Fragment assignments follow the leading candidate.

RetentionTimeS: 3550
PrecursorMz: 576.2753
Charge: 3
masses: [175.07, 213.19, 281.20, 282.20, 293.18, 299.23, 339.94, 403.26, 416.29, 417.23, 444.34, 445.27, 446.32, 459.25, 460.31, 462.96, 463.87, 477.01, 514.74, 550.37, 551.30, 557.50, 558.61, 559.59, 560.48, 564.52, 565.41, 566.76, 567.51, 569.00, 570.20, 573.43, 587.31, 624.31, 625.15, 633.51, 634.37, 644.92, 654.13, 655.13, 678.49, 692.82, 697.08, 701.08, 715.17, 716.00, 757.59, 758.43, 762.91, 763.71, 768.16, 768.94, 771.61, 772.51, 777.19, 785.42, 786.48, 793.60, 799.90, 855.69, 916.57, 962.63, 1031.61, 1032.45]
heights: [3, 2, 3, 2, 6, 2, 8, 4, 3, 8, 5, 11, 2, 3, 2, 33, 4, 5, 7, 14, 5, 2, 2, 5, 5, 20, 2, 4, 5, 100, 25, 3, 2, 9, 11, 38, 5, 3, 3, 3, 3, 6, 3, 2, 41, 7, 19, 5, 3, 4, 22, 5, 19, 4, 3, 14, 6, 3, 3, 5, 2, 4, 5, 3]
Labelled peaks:
- y1, 175.07
- y3, 403.26
- y4, 550.37
- y5, 678.49
- y7^2, 462.96
- y9^2, 569.00
- y10^2, 633.51
- y11^2, 715.17
- y12^2, 771.61
- y13^2, 799.90
- b3, 299.23
- y10-18^2, 624.31
- b3-18, 281.20
- b4-17, 445.27
- b7-18, 785.42
- b4-17 isotope, 446.32
- y4 isotope, 551.30
- b7-18 isotope, 786.48
Proposed sequence: QGLYEPDMDKFIDR
Confidence in the match: 0.99
Modified residues: none | Monoisotopic mass: 1725.8032 Da | Precursor error: +0.5 ppm | Backbone bonds with an ion: 10 of 13 | Order not fixed by the main ion series: P6-D7, M8-D9, I12-D13

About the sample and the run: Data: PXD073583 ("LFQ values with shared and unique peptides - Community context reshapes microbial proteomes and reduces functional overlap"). The sample: medium: YCFA medium. Digestion protease: trypsin. Fragmentation: CID. The fragment scans are low resolution (about ±0.5 m/z).